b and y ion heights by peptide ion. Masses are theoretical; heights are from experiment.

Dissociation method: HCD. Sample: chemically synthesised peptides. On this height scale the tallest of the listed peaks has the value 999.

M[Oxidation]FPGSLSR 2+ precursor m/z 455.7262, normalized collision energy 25
175.119 20 y1
295.111 180 b2
308.674 220 y6++
462.267 10 y4
519.289 70 y5
616.341 999 y6
763.410 30 y7

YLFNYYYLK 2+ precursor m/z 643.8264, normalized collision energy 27
147.113 60 y1
260.197 60 y2
277.155 340 b2
423.260 100 y3
424.223 20 b3
505.753 40 y7++
538.266 10 b4
562.295 20 y8++
586.324 90 y4
701.329 20 b5
749.387 110 y5
863.430 250 y6
864.393 60 b6
1010.498 999 y7
1123.582 140 y8

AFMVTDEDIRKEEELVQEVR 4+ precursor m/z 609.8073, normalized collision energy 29
175.119 30 y1
219.113 430 b2
274.187 180 y2
350.153 90 b3
403.230 40 y3
449.222 10 b4
509.954 60 y12+++
531.289 180 y4
591.311 50 y14+++
629.653 60 y15+++
630.357 150 y5
663.336 699 y16+++
696.359 669 y17+++
707.886 20 y11++
740.039 999 y18+++
743.441 60 y6
764.428 150 y12++
789.062 50 y19+++
821.942 60 y13++
872.484 40 y7
886.463 120 y14++
943.976 260 y15++
994.500 809 y16++
1001.526 30 y8
1044.034 120 y17++

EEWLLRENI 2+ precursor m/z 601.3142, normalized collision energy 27
132.102 130 y1
259.092 340 b2
445.172 200 b3
472.272 110 y7++
531.289 440 y4
535.767 50 b8++
558.256 70 b4
644.373 999 y5
757.457 669 y6
943.536 649 y7
956.484 80 b7
1070.526 70 b8

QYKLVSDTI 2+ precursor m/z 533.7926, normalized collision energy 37
132.102 999 y1
233.150 729 y2
292.129 120 b2
420.224 80 b3
533.308 250 b4
632.377 100 b5
719.409 40 b6
775.456 90 y7
834.436 70 b7

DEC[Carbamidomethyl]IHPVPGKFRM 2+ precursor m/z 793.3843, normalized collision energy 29
245.077 30 b2
306.159 20 y2
368.202 10 y6++
405.107 300 b3
453.228 20 y3
466.263 20 y8++
518.192 70 b4
534.792 250 y9++
591.334 30 y10++
638.344 10 y5
655.250 380 b5
671.350 110 y11++
718.859 50 b12++
735.397 340 y6
735.871 150 y12++
752.303 30 b6
834.465 50 y7
851.372 130 b7
931.518 999 y8
1068.577 180 y9
1181.661 20 y10

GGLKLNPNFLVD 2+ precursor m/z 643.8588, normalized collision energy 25
228.134 10 b3
233.113 330 y2
346.197 60 y3
356.229 30 b4
397.730 250 b8++
469.313 50 b5
471.264 999 b9++
493.266 20 y4
527.806 549 b10++
577.340 220 b11++
583.356 250 b6
680.409 10 b7
704.361 130 y6
794.452 250 b8
818.404 20 y7
941.520 569 b9
1054.604 529 b10
1059.583 10 y9

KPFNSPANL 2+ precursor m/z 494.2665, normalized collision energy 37
132.102 330 y1
226.155 120 b2
244.137 10 b4++
246.145 140 y2
287.653 40 b5++
336.179 20 b6++
373.223 120 b3
414.235 30 y4
487.266 100 b4
574.298 999 b5
615.310 20 y6
671.351 50 b6
742.388 370 b7
856.431 150 b8

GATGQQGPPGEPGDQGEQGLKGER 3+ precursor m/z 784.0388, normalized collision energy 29
129.066 20 b2
175.119 40 y1
230.114 70 b3
287.135 130 b4
304.162 70 y2
330.195 10 y6++
361.183 90 y3
394.225 20 y7++
415.194 130 b5
487.257 30 y9++
489.278 30 y4
543.252 80 b6
551.286 60 y10++
600.274 70 b7
608.799 20 y11++
637.310 20 y12++
659.383 60 y6
685.837 619 y13++
750.358 30 y14++
778.869 60 y15++
787.442 60 y7
827.395 230 y16++
875.921 999 y17++
904.432 739 y18++
916.485 20 y8
968.461 110 y19++
973.506 60 y9
980.443 40 b11
1023.977 30 b22++
1061.001 20 y21++
1101.565 100 y10
1111.525 10 y22++
1216.592 10 y11
1273.613 20 y12
1370.666 210 y13
1556.730 20 y15
1653.783 30 y16

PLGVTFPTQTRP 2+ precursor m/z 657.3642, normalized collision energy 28
211.144 300 b2
268.166 430 b3
367.234 410 b4
468.282 120 b5
501.278 60 y4
599.833 70 b11++
615.350 180 b6
699.378 839 y6
846.447 400 y7
947.495 999 y8
1046.563 100 y9
1103.584 609 y10
1216.668 150 y11

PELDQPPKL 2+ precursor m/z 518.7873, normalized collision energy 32
132.102 50 y1
227.103 629 b2
260.197 130 y2
340.187 140 b3
357.250 190 y3
454.302 999 y4
455.214 250 b4
582.361 120 y5
583.272 340 b5
680.325 80 b6
697.388 160 y6
777.378 10 b7
810.472 450 y7
905.473 10 b8
939.515 320 y8

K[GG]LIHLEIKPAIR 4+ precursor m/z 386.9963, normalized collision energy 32
175.119 110 y1
228.650 300 y4++
288.203 80 y2
292.698 30 y5++
349.240 20 y6++
356.229 20 b2
359.240 240 y3
359.557 50 y9+++
396.248 80 b9+++
397.252 20 y10+++
413.761 20 y7++
434.947 20 y11+++
456.293 999 y4
469.313 20 b3
470.303 110 y8++
538.832 220 y9++
584.388 120 y5
595.374 70 y10++
606.372 80 b4
651.916 70 y11++
697.472 110 y6
719.456 20 b5
826.515 130 y7
939.599 100 y8

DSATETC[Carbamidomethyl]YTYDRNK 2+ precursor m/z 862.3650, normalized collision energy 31
147.113 150 y1
203.066 250 b2
274.103 210 b3
375.151 310 b4
417.257 490 y3
504.194 150 b5
532.284 200 y4
560.248 140 y8++
605.241 120 b6
610.772 270 y9++
675.293 200 y10++
695.347 360 y5
725.817 569 y11++
761.336 310 y12++
796.395 749 y6
804.852 310 y13++
959.458 569 y7
1119.489 819 y8
1220.536 999 y9
1349.579 470 y10
1450.627 260 y11